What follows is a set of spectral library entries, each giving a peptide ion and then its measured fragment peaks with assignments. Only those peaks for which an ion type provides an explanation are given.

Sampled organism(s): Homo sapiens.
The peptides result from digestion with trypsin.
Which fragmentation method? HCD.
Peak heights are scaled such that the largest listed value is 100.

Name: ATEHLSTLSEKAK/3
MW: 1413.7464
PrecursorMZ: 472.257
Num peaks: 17
102.056 14 immonium E
110.072 14 immonium H
129.102 100 y1-H2O
130.086 34 y1-NH3
145.098 7 a2
147.113 37 y1
173.092 6 b2
201.124 10 y2-NH3
218.150 7 y2
346.246 6 y3
552.279 6 b5
557.313 6 y10^2
562.320 30 y5
672.363 9 y12^2
675.405 9 y6
722.347 6 b7-H2O
863.485 9 y8
Confidence: 99%

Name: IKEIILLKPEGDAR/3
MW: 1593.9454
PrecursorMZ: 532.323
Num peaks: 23
102.055 7 immonium E
158.093 7 y1-NH3
175.119 27 y1
242.186 20 b2
246.157 74 y2
322.654 18 y6^2
340.260 8 internal-IIL
356.219 25 internal-EII
371.230 17 b3
386.701 7 y7^2
418.202 11 y4
469.305 9 internal-EIIL
484.315 8 b4
547.247 11 y5
556.328 7 y10^2
597.398 9 b5
644.301 100 y6
677.397 9 y12^2
710.482 7 b6
772.396 26 y7
885.482 23 y8
998.564 17 y9
1111.644 7 y10
Confidence: 99%